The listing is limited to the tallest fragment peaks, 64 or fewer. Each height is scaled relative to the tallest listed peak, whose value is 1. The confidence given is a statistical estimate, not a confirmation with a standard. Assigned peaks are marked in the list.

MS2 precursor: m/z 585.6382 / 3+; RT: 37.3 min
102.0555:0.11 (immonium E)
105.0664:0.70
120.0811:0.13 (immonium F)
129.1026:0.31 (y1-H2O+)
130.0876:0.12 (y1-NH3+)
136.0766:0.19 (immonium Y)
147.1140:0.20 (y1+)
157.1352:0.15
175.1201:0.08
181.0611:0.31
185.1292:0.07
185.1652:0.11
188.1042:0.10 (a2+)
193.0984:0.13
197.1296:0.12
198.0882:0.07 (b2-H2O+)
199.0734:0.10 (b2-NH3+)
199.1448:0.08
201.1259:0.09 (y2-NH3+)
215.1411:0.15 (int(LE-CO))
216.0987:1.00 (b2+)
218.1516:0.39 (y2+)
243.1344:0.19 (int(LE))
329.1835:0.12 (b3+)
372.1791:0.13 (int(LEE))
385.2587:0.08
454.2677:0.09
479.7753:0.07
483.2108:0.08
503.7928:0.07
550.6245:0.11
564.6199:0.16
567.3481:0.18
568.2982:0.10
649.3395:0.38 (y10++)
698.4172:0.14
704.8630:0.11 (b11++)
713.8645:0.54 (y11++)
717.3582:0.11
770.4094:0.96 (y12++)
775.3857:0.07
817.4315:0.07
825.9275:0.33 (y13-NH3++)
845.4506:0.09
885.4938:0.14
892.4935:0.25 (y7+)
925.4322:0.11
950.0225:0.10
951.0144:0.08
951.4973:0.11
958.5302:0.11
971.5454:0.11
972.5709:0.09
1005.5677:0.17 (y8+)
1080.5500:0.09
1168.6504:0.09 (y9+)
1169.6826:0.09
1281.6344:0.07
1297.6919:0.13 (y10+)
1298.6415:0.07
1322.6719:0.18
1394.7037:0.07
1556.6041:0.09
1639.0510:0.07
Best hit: SQLEEYLFRIEEAK
Certainty: confident, 99%
Molecular formula: C79H123N19O26
Protein match: Threonine--tRNA ligase (thrS, A0A1M6F7E6)
Measured neutral mass: 1753.893 Da
Order not shown by the fragments: S1-Q2, F8-E11

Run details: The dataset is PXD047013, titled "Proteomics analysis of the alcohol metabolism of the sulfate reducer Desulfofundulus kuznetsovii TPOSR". Sample source (organism): Desulfofundulus sp. TPOSR. Recorded for this sample: strain: TPOSR (DSM 110707); genome: GCF_011393055.1; material: cells; treatment: lactate (20 mM) as electron donor; time: mid-exponential phase. Digestion protease: trypsin. Fragmentation was carried out by HCD, with Orbitrap Exploris 480 as the instrument.